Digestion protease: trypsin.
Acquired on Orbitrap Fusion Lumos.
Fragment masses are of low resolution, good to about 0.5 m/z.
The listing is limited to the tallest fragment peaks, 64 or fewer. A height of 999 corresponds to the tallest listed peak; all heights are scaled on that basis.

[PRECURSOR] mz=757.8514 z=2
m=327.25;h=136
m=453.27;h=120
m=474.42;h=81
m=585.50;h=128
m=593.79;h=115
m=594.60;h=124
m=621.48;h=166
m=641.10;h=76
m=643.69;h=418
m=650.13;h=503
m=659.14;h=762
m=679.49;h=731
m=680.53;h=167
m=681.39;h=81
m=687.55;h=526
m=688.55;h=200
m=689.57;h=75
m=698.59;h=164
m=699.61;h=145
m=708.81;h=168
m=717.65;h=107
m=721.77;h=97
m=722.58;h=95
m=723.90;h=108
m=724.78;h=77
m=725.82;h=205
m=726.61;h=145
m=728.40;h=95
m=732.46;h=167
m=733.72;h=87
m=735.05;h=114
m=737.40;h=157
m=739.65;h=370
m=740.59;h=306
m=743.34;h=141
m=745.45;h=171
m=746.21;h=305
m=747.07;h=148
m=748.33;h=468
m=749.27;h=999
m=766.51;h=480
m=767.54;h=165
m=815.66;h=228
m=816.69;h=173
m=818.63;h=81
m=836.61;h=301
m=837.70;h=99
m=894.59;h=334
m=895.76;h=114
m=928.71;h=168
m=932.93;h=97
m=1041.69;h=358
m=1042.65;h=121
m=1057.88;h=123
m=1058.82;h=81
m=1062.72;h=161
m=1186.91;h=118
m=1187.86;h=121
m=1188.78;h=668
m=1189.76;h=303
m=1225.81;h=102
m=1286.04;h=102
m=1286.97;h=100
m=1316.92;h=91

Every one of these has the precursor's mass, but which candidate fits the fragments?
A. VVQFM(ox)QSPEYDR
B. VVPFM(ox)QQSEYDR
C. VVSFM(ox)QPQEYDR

A: VVQFM(ox)QSPEYDR. In terms of matched b and y ions, the counts are 17 for A, 6 for B and 6 for C.

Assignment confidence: 99%
Ion assignments: 327.25 (b3), 453.27 (y3), 474.42 (b4), 621.48 (b5), 659.14 (y10 2+), 679.49 (y5), 680.53 (y5 M+1), 732.46 (b6-NH3), 749.27 (prec-H2O 2+), 766.51 (y6), 767.54 (y6 M+1), 818.63 (b7-H2O), 836.61 (b7), 837.70 (b7 M+1), 894.59 (y7), 895.76 (y7 M+1), 1041.69 (y8), 1042.65 (y8 M+1), 1062.72 (b9), 1188.78 (y9), 1189.76 (y9 M+1), 1225.81 (b10)